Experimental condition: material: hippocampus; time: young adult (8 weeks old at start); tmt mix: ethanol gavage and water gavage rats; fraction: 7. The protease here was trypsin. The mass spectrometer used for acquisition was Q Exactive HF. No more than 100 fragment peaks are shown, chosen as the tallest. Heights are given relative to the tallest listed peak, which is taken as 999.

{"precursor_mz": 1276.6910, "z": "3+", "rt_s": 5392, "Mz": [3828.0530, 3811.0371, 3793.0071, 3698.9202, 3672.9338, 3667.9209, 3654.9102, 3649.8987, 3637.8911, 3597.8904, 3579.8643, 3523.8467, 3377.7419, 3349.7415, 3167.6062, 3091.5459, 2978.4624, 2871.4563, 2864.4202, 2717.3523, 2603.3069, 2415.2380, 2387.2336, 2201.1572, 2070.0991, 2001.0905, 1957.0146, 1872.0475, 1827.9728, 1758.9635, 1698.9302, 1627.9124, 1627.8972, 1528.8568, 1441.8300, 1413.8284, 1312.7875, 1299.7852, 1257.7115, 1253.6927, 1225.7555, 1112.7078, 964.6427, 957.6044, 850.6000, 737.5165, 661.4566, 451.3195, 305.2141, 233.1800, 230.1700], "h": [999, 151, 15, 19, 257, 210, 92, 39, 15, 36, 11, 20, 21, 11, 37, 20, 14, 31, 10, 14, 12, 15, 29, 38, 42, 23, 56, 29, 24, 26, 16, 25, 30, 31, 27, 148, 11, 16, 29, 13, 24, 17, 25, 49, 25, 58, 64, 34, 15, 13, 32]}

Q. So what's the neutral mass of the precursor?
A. 3827.051 Da, the result of (m/z minus 1.00728) times 3.

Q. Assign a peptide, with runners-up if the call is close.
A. [TMTpro]-K[TMTpro]LNFNSEGEAEELMVDNWRPAQPLK[TMTpro] 99%

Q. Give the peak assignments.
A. y1 (451.3195), y3 (661.4566), y6 (957.6044), y8 (1299.7852), y9 (1413.8284), y10 (1528.8568), y11 (1627.9124), y12 (1758.9635), y13 (1872.0475), y14 (2001.0905), y18 (2387.2336), y20 (2603.3069), y21 (2717.3523), y22 (2864.4202), y23 (2978.4624), y24 (3091.5459), b1 (737.5165), b2 (850.6000), b3 (964.6427), b5 (1225.7555), b6 (1312.7875), b7 (1441.8300), b9 (1627.8972), b10 (1698.9302), b11 (1827.9728), b12 (1957.0146), b13 (2070.0991), b14 (2201.1572), b16 (2415.2380), b19 (2871.4563), b22 (3167.6062), b24 (3377.7419), a24 (3349.7415), parent (3828.0530), intact tag (305.2141)

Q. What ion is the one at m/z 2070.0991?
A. mz=2070.0991; ion=b13; description=the first 13 residues (KLNFNSEGEAEEL), charge 1+